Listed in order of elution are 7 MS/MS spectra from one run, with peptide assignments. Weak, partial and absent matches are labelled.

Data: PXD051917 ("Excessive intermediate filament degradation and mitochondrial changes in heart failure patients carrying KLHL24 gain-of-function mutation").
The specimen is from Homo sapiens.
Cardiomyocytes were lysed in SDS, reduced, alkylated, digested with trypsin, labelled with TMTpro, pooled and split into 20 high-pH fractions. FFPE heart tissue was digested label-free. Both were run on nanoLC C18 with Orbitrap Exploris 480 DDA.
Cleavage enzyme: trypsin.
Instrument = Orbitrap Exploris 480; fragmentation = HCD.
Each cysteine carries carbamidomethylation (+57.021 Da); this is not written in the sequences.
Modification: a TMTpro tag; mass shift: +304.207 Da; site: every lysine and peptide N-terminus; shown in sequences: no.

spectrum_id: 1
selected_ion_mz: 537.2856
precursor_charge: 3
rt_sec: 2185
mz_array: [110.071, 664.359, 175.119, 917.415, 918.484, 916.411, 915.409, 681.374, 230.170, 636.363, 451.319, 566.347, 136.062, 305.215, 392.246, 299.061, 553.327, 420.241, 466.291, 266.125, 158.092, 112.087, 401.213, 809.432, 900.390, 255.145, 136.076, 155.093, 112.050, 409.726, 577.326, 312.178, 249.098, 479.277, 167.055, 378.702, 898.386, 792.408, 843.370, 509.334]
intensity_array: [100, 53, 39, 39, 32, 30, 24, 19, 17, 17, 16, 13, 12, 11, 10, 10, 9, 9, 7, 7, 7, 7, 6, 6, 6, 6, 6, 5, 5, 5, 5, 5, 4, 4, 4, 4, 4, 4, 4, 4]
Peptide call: SSGQHQN(+0.98)DK 99%
Fragment ions: 451.319 y1+ | 566.347 y2+ | 681.374 y3+ | 809.432 y4+ | 392.246 b1+ | 479.277 b2+ | 664.359 b4+ | 401.213 b5++ | 792.408 y4-NH3+ | 636.363 a4+ | 266.125 internal QH | 110.071 immonium H | 305.215 intact tag

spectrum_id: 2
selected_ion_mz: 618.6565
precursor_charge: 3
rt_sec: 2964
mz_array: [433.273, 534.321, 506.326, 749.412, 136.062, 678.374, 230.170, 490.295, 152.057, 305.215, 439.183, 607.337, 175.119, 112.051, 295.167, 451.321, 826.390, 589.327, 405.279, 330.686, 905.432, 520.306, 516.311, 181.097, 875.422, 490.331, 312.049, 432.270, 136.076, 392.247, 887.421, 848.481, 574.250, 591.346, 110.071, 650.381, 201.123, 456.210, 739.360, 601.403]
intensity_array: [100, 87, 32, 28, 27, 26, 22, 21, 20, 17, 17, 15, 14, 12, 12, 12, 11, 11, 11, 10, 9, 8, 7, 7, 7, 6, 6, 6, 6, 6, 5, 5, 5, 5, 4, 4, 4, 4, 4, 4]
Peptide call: SQSAAVT(-18.01)PSSTTSSTR 40%; else SQSAAVTPS(-18.01)STTSSTR 30%; else something else 30%
Same sequence; the site is what is uncertain.
Fragment ions for the first candidate: 175.119 y1+ | 739.360 y7+ | 826.390 y8+ | 392.247 b1+ | 520.306 b2+ | 607.337 b3+ | 678.374 b4+ | 749.412 b5+ | 848.481 b6+ | 905.432 y9-H2O+ | 589.327 b3-H2O+ | 650.381 a4+ | 305.215 intact tag

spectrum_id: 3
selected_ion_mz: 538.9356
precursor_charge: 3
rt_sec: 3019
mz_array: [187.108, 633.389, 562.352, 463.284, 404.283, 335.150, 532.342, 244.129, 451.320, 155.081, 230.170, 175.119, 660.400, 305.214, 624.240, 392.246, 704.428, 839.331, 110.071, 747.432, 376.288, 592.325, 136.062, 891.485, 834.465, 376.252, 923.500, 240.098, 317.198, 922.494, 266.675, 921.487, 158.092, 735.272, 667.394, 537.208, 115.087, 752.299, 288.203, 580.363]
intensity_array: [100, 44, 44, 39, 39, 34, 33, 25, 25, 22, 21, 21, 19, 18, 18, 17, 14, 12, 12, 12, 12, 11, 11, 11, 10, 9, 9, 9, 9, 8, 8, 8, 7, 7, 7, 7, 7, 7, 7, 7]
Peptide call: SAVAAASQSSDCR picked at isotope +1 99%
Fragment ions: 175.119 y1+ | 335.150 y2+ | 537.208 y4+ | 624.240 y5+ | 752.299 y6+ | 839.331 y7+ | 392.246 b1+ | 463.284 b2+ | 562.352 b3+ | 633.389 b4+ | 704.428 b5+ | 158.092 y1-NH3+ | 735.272 y6-NH3+ | 305.214 intact tag

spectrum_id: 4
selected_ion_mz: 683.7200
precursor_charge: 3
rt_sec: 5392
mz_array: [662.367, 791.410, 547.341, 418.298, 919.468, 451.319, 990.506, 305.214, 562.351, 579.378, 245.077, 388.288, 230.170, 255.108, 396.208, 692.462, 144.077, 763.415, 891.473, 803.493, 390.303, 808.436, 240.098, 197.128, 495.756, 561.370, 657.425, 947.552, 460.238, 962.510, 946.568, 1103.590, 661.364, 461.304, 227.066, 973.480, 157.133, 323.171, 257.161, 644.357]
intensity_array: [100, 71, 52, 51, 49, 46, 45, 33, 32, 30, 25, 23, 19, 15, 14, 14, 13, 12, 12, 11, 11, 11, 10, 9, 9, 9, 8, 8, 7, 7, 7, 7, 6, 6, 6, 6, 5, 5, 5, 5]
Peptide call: IEDEQALGS(-18.01)QLQK 85%; else something else 15%
Fragment ions: 451.319 y1+ | 579.378 y2+ | 692.462 y3+ | 946.568 y6+ | 418.298 b1+ | 547.341 b2+ | 662.367 b3+ | 791.410 b4+ | 919.468 b5+ | 990.506 b6+ | 1103.590 b7+ | 561.370 y2-H2O+ | 562.351 y2-NH3+ | 803.493 y4-NH3+ | 644.357 b3-H2O+ | 973.480 b6-NH3+ | 390.303 a1+ | 763.415 a4+ | 891.473 a5+ | 962.510 a6+ | 227.066 internal ED-H2O | 245.077 internal ED | 255.108 internal GS(-18.01)Q | 305.214 intact tag

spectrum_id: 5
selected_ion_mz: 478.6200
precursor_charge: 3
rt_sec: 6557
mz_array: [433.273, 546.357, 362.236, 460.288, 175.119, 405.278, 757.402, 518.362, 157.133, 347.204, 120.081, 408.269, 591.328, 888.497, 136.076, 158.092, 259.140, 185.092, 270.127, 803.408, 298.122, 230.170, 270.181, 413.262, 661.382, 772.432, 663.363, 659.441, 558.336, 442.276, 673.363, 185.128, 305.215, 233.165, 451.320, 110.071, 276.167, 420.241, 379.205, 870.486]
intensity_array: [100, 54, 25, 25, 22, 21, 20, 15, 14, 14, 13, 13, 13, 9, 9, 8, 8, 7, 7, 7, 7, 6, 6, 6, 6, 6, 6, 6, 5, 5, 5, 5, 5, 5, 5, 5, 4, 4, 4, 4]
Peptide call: GAILT(-18.01)TMLATR 45%; else GAILTT(-18.01)MLATR 40%
Same sequence; the site is what is uncertain.
Fragment ions for the first candidate: 175.119 y1+ | 276.167 y2+ | 347.204 y3+ | 460.288 y4+ | 591.328 y5+ | 888.497 y8+ | 362.236 b1+ | 433.273 b2+ | 546.357 b3+ | 659.441 b4+ | 158.092 y1-NH3+ | 259.140 y2-NH3+ | 442.276 y4-H2O+ | 757.402 y7-H2O+ | 379.205 y7-H2O++ | 870.486 y8-H2O+ | 405.278 a2+ | 518.362 a3+ | 157.133 internal AI-CO | 185.092 internal T(-18.01)T | 185.128 internal AI | 305.215 intact tag

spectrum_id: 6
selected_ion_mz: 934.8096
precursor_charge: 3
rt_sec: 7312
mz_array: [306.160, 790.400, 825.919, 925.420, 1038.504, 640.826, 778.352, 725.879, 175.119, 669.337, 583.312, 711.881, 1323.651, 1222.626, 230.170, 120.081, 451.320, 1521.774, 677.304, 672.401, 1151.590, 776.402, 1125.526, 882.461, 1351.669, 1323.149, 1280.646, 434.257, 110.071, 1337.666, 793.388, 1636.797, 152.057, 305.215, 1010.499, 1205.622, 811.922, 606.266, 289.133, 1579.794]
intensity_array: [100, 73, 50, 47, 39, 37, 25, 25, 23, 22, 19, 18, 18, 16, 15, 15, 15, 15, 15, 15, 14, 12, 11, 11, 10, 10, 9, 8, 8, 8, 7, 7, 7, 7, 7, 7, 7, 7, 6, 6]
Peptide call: ERVPYTDDGLEAIIFTAQGDMR picked at isotope +1 99%
Fragment ions: 175.119 y1+ | 306.160 y2+ | 606.266 y5+ | 677.304 y6+ | 778.352 y7+ | 925.420 y8+ | 1038.504 y9+ | 1151.590 y10+ | 1222.626 y11+ | 1351.669 y12+ | 1521.774 y14+ | 1636.797 y15+ | 434.257 b1+ | 583.312 b7++ | 1280.646 b8+ | 640.826 b8++ | 1337.666 b9+ | 669.337 b9++ | 725.879 b10++ | 1579.794 b11+ | 790.400 b11++ | 825.919 b12++ | 882.461 b13++ | 289.133 y2-NH3+ | 672.401 b3-NH3+ | 120.081 immonium F | 305.215 intact tag

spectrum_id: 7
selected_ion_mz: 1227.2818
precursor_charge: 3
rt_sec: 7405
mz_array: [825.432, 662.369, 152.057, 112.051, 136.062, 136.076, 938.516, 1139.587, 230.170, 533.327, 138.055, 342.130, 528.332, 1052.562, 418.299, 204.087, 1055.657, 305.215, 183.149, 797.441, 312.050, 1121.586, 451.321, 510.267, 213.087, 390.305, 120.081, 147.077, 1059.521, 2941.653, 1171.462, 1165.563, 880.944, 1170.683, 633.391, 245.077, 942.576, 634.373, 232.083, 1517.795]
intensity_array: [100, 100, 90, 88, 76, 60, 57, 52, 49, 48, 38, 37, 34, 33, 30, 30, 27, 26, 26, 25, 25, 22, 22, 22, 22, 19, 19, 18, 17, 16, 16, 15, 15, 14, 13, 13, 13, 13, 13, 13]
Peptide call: LDEYLNSPLPDEIDENSMEDIKFSTR picked at isotope +1 99%
Fragment ions: 510.267 y4+ | 942.576 y5+ | 1055.657 y6+ | 528.332 y6++ | 1170.683 y7+ | 1517.795 y10+ | 880.944 y12++ | 1059.521 y15++ | 1165.563 y17++ | 418.299 b1+ | 533.327 b2+ | 662.369 b3+ | 825.432 b4+ | 938.516 b5+ | 1052.562 b6+ | 1139.587 b7+ | 1121.586 b7-H2O+ | 390.305 a1+ | 634.373 a3+ | 797.441 a4+ | 213.087 internal PD | 245.077 internal DE | 342.130 internal PDE | 120.081 immonium F | 136.076 immonium Y | 305.215 intact tag